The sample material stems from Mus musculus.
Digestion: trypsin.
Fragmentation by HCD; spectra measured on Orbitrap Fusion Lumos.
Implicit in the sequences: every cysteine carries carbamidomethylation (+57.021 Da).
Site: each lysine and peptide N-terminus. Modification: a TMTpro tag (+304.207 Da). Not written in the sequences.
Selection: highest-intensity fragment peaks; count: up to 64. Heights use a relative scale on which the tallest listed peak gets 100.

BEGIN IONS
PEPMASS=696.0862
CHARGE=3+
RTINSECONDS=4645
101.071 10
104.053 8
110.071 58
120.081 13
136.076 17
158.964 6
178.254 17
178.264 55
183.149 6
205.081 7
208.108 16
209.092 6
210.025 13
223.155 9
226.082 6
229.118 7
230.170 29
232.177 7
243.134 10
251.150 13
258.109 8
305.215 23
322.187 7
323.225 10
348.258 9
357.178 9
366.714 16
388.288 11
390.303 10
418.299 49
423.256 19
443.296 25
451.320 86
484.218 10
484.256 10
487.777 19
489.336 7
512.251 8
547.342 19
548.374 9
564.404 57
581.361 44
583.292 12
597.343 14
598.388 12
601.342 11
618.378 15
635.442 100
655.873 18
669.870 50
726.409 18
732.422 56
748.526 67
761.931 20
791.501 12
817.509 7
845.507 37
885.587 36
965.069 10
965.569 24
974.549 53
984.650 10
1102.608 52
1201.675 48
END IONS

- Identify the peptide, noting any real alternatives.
  LEANLEQVHLALK
ID confidence: high

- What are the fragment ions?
  101.071: Q immonium, 110.071: H immonium, 223.155: int HL-CO, 243.134: int LE, 251.150: int HL, 258.109: int EQ, 305.215: tag ion, 322.187: int HLA, 357.178: int NLE, 390.303: a1, 418.299: b1, 443.296: y5++, 451.320: y1, 547.342: b2, 564.404: y2, 618.378: b3, 635.442: y3, 669.870: b9++, 726.409: b10++, 732.422: b4, 748.526: y4, 761.931: b11++, 817.509: a5, 845.507: b5, 885.587: y5, 974.549: b6, 984.650: y6, 1102.608: b7, 1201.675: b8

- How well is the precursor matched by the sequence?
  Referenced to the computed m/z of 696.0887, the error is -3.6 ppm.